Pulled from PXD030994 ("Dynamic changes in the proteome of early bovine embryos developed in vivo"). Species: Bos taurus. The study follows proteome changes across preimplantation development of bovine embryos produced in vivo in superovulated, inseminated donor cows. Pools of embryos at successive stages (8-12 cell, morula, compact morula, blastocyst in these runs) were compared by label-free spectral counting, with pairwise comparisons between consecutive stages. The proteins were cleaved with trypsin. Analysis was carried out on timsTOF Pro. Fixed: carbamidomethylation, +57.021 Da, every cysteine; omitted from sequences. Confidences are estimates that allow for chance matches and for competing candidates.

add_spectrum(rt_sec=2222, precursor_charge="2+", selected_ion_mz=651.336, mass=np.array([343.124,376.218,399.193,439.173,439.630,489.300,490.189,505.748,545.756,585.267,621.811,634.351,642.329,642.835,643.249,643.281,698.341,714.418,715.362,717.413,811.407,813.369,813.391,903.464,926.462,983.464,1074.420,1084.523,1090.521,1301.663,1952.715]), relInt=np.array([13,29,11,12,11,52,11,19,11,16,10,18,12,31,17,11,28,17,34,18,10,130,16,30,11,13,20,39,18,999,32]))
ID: [Acetyl]-AERGELDLTGAK
P(correct): 0.99
Mods: acetylation on the N-terminus | Chemical formula: C54H92N16O21 | Monoisotopic mass: 1300.6623 Da | Measured neutral mass: 1300.657 Da | Stretches of unproven order: A1-R3, G4-E5, T9-G10, A11-K12
Annotation: 376.218 y4 | 489.300 y5 +L | 717.413 y7 +LD | 903.464 y9 +GE | 399.193 b3 +[Acetyl]-AER | 585.267 b5 +GE | 698.341 b6 +L | 813.369 b7 +D | 926.462 b8 +L | 1084.523 b10 +TG | 505.748 b9-NH3++ | 642.329 precursor-H2O++ | 642.835 precursor-NH3++ | 1301.663 precursor